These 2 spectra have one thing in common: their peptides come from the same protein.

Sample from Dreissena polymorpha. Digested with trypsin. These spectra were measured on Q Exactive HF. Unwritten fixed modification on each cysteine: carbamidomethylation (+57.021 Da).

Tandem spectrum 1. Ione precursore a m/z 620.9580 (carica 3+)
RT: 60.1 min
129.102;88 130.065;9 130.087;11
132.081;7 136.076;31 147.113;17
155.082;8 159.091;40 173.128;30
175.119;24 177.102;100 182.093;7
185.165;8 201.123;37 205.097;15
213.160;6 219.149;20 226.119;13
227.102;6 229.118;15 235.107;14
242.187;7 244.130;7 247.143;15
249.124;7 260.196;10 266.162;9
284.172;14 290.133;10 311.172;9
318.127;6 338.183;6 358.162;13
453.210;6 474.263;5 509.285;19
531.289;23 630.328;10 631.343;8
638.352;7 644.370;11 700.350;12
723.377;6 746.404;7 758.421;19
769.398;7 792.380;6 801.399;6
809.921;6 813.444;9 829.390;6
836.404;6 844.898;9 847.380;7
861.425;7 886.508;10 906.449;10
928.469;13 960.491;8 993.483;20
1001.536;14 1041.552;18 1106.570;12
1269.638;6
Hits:
* GFGGDSAYLSHMNTYIK, secure
Fragment assignments:
a2 177.102
y1-18 129.102
imm. Y 136.076
y8 993.483
y1 147.113
b2 205.097
y9 1106.570
y1-17 130.087
y7 906.449
y2 260.196
y6 769.398
y5 638.352
int(LSH) 338.183
y10 1269.638
Probably co-isolated: LKDLEFIDKNIGGLER, charge 3, m/z 620.68; its peaks: y1 175.119, b2 242.187, y5 531.289, y6 644.370, b6 746.404, y7 758.421, y8 886.508, y9 1001.536

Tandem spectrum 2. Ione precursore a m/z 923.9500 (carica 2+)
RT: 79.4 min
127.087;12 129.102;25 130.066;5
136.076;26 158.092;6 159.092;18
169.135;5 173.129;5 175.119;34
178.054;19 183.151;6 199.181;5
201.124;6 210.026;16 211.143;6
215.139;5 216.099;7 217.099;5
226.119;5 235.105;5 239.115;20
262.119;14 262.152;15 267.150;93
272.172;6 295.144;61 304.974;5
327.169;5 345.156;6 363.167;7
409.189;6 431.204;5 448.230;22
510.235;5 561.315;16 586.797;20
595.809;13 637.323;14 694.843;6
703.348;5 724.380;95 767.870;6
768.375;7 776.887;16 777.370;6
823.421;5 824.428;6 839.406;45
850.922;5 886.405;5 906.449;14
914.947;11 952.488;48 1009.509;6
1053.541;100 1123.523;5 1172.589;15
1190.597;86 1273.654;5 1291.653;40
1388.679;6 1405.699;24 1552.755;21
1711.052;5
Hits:
* FFFNTHTIDYLWSR, secure
Fragment assignments:
y8 1053.541
y5 724.380
a2 267.150
y9 1190.597
b2 295.144
y7 952.488
y6 839.406
y10 1291.653
y1 175.119
imm. Y 136.076
y11 1405.699
y3 448.230
y12 1552.755
int(TH) 239.115
y9-18^2 586.797
imm. W 159.092
y4 561.315
y12^2 776.887
y9-18 1172.589
y2 262.152
int(FN) 262.119
y10-18^2 637.323
y9^2 595.809
p-18^2 914.947
y12-17^2 768.375
int(FNT) 363.167
int(NT) 216.099
int(FNT-18) 345.156
y12-18^2 767.870
int(FFN) 409.189
y1-17 158.092
y3-17 431.204
y11^2 703.348
b9 1123.523
int(FFNT) 510.235
int(TI) 215.139

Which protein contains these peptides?
Ras GTPase-activating-like protein IQGAP1 (DPMN_106592, A0A9D4K591).